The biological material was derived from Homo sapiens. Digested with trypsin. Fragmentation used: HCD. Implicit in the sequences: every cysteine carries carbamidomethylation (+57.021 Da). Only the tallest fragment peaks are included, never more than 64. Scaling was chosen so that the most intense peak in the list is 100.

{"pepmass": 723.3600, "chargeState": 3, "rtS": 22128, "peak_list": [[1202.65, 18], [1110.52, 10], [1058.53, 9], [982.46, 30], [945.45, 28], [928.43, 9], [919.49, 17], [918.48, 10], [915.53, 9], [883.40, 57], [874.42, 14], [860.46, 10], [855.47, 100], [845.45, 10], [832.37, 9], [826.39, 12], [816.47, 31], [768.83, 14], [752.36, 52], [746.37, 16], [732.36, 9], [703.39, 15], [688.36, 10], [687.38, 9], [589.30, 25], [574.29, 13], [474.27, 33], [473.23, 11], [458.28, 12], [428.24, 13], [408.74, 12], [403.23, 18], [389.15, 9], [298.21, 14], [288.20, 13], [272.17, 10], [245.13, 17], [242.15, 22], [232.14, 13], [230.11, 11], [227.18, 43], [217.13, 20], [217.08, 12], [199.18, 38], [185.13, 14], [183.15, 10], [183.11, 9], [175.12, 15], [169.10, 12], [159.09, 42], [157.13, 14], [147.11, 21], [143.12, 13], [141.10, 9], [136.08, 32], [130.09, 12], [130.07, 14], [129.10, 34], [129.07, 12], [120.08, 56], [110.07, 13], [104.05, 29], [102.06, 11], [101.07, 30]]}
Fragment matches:
y1	147.11
y4	403.23
y5	474.27
y6	589.30
y7	752.36
y8	883.40
y9	982.46
y10	1110.52
b2	227.18
b7	874.42
b8	945.45
b9	1058.53
y1-18	129.10
y1-17	130.09
b8-17	928.43
a2	199.18
internal MEQ	389.15
Q immonium	101.07
E immonium	102.06
M immonium	104.05
Y immonium	136.08
Leading candidate: LLMEQMQALQVMYDAGQAK
Chance of being right: 0.99
Mods: none; Theoretical neutral mass: 2167.0476 Da; Mass error: +4.9 ppm; Explained intensity: 43%; Cleavages seen: 11 of 18; Taxon: Homo sapiens; Order not fixed by the main ion series: M3-Q7, G16-A18